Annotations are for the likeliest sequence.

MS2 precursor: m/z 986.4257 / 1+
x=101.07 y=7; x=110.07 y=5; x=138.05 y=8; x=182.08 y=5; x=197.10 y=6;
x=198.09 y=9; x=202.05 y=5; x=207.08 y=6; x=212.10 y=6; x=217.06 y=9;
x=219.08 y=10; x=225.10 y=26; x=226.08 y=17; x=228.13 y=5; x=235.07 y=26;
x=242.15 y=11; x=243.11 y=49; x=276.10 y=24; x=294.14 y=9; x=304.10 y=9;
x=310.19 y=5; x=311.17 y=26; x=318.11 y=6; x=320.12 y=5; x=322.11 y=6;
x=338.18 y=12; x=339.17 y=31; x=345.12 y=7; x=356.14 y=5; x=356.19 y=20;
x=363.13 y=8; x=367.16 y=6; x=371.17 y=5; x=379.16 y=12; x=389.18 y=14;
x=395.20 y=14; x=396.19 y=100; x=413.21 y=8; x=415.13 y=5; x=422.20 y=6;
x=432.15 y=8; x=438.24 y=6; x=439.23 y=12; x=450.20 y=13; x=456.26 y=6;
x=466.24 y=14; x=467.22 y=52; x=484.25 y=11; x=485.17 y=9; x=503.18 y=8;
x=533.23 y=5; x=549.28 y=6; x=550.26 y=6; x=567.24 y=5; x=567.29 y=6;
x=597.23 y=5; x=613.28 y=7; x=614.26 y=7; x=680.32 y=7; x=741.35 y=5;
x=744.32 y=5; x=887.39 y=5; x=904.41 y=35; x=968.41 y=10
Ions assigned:
y1 182.08
y3 356.14
y4 503.18
y7 744.32
b2 243.11
b3 356.19
b4 413.21
b5 484.25
y4-H2O 485.17
y6-CH4SO 567.24
y7-CH4SO 680.32
b4-H2O 395.20
b4-NH3 396.19
b5-H2O 466.24
b5-NH3 467.22
b6-CH4SO 567.29
b6-H2O 613.28
b6-NH3 614.26
b8-CH4SO 741.35
a1 101.07
a5 456.26
precursor-H2O 968.41
internal-M[+15.9949]S-CO 207.08
internal-M[+15.9949]S-H2O 217.06
internal-AM[+15.9949] 219.08
internal-NI 228.13
internal-M[+15.9949]S 235.07
internal-IGA 242.15
internal-GAM[+15.9949] 276.10
internal-M[+15.9949]SS-H2O 304.10
internal-M[+15.9949]SS 322.11
internal-GAM[+15.9949]S 363.13
internal-IGAM[+15.9949] 389.18
Leading candidate: QNIGAM[+15.9949]SSY
Chance of being right: 99%
Elemental formula: C40H63N11O16S; Calculated monoisotopic mass: 985.4175 Da; Cleavages seen: 6 of 8; Measured neutral mass: 985.418 Da; Residues the ladder does not order: Q1-N2

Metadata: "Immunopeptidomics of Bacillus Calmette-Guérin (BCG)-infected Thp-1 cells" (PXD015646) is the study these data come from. The study looks for mycobacterial peptides presented by HLA molecules on THP-1 macrophages infected with BCG, to find new tuberculosis vaccine antigens. HLA class I (W6/32) peptides were eluted from infected cells under several conditions (live or heat-killed BCG, with or without IFN-gamma plus anti-IL10, harvested at 1 or 7 days). Each sample was split into two HPLC fraction pools. The experiment did not involve protease digestion of the sample. The mass spectrometer was Orbitrap Fusion Lumos.